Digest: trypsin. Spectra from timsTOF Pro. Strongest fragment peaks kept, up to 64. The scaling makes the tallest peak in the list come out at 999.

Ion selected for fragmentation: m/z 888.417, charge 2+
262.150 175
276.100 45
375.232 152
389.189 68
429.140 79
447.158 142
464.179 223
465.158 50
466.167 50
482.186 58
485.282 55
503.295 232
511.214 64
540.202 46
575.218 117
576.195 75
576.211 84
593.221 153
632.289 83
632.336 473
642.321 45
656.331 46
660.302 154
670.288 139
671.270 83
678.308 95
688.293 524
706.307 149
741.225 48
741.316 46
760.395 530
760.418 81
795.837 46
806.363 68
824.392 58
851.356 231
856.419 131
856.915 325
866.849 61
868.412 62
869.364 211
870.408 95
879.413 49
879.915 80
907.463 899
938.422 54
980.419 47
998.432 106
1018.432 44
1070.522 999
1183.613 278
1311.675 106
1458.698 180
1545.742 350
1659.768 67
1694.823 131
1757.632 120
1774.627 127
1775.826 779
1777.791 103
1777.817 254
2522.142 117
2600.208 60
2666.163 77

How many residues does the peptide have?
A total of 14 residues.

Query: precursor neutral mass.
1774.819 Da [(m/z − 1.00728) × 2].

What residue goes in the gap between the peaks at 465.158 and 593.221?
The distance between the peaks is 128.063, which fits the residue mass of glutamine (Q), 128.059.

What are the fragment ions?
y2 = 262.150 | y3 = 375.232 | y4 = 503.295 | y5 = 632.336 | y6 = 760.395 | y7 = 907.463 | y8 = 1070.522 | y9 = 1183.613 | y10 = 1311.675 | y10²⁺ = 656.331 | y11 = 1458.698 | y12 = 1545.742 | b4 = 465.158 | b5 = 593.221 | b6 = 706.307 | b7 = 869.364 | y4-H2O = 485.282 | b4-H2O = 447.158 | b5-H2O = 575.218 | b5-NH3 = 576.195 | b6-H2O = 688.293 | b7-H2O = 851.356 | b8-H2O = 998.432 | a6 = 678.308 | precursor-CH4SO²⁺ = 856.419 | precursor-H2O²⁺ = 879.413 | precursor-NH3²⁺ = 879.915 | precursor = 1775.826 | int. M[Oxidation]Q = 276.100 | int. TSM[Oxidation]Q = 464.179

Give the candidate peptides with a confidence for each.
  ETSM[Oxidation]QLYFQEQISR: very strong, 99%

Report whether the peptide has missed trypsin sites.
Missed cleavages: none.

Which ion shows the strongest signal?
That peak, m/z 1070.522, is y8: the last 8 residues (YFQEQISR), charge 1+.

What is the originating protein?
Complement component 4 (A0A8C1ZHZ7, Cyprinus carpio), residues 48 to 61; number of other genes with the same peptide: 7.